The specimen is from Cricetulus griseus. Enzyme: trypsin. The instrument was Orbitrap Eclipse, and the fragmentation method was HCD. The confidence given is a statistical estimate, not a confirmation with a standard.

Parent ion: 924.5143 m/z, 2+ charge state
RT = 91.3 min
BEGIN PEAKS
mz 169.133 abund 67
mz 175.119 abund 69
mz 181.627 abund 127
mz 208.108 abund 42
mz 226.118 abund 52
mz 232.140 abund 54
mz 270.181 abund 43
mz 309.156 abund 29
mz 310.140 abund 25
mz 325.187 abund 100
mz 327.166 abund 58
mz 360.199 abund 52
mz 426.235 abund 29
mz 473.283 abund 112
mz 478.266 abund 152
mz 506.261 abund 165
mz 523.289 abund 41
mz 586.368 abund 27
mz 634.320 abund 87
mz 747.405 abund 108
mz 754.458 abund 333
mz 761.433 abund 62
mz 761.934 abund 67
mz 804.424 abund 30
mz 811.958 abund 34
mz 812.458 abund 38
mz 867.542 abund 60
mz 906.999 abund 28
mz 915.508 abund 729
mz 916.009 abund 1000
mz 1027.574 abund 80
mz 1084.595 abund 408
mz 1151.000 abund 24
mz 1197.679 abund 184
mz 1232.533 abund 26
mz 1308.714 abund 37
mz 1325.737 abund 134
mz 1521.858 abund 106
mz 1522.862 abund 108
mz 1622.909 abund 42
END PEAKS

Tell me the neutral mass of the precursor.
1847.014 Da, found by subtracting 1.00728 from the m/z and multiplying the difference by 2.

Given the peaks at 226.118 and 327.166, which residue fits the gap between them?
Difference 101.048, in line with threonine (T) (residue mass 101.048).

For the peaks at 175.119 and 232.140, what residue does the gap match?
Between the peaks lies a gap of 57.021, matching glycine (G), for which the residue mass is 57.021.

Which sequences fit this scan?
QPTPVQLGC[Carbamidomethyl]IPAILQGR
Match confidence: very strong

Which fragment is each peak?
* 175.119 = y1
* 208.108 = b2-H2O
* 226.118 = b2
* 232.140 = y2
* 309.156 = b3-H2O
* 310.140 = b3-NH3
* 325.187 = internal PVQ
* 327.166 = b3
* 360.199 = y3
* 426.235 = internal TPVQ
* 473.283 = y4
* 506.261 = b5-NH3
* 523.289 = b5
* 586.368 = y5
* 634.320 = b6-NH3
* 747.405 = b7-NH3
* 754.458 = y7
* 761.433 = y14^2
* 761.934 = y14^2 isotope
* 804.424 = b8-NH3
* 811.958 = y15^2
* 812.458 = y15^2 isotope
* 867.542 = y8
* 915.508 = precursor-H2O^2
* 916.009 = precursor-H2O^2 isotope
* 1027.574 = y9
* 1084.595 = y10
* 1197.679 = y11
* 1308.714 = y12-NH3
* 1325.737 = y12
* 1521.858 = y14
* 1522.862 = y14 isotope
* 1622.909 = y15

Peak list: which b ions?
b2, b3 and b5.

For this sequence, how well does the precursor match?
The calculated m/z equals 924.5116; accordingly, the error equals +2.9 ppm.

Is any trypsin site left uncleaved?
Missed cleavages: none.